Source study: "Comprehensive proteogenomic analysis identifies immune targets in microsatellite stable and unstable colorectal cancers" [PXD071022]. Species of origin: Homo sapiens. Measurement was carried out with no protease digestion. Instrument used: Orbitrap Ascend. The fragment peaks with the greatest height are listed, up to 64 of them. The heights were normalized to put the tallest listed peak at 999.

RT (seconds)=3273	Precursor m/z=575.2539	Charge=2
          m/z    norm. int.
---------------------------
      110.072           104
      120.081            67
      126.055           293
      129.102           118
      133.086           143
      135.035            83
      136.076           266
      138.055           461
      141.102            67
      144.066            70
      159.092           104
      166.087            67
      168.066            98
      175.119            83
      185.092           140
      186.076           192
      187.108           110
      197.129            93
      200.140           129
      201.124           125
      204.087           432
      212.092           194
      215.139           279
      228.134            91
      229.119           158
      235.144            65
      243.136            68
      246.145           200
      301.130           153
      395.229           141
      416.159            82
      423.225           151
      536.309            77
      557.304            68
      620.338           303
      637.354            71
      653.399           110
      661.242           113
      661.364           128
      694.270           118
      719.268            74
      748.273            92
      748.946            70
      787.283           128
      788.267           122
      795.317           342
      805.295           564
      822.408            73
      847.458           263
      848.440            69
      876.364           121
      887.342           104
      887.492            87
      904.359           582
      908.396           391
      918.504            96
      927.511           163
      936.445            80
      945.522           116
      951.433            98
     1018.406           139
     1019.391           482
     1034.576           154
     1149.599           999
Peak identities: 110.072 = imm. H | 136.076 = imm. Y | 228.134 = y2-H2O | 229.119 = y2-NH3 | 246.145 = y2 | 301.130 = b2 | 416.159 = b3 | 661.242 = b5 | 748.273 = b6 | 787.283 = b7-H2O | 788.267 = b7-NH3 | 805.295 = b7 | 876.364 = a8 | 887.342 = b8-NH3 | 904.359 = b8 | 1018.406 = b9
Possible sequences:
1. YHDMNSGVNL [99%]
Mods: none
Molecular formula: C48H72N14O17S
Matched intensity: 27%
Bond coverage: 7 of 9
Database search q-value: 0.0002
Observed mass: 1148.493 Da
Order not shown by the fragments: Y1-H2, M4-N5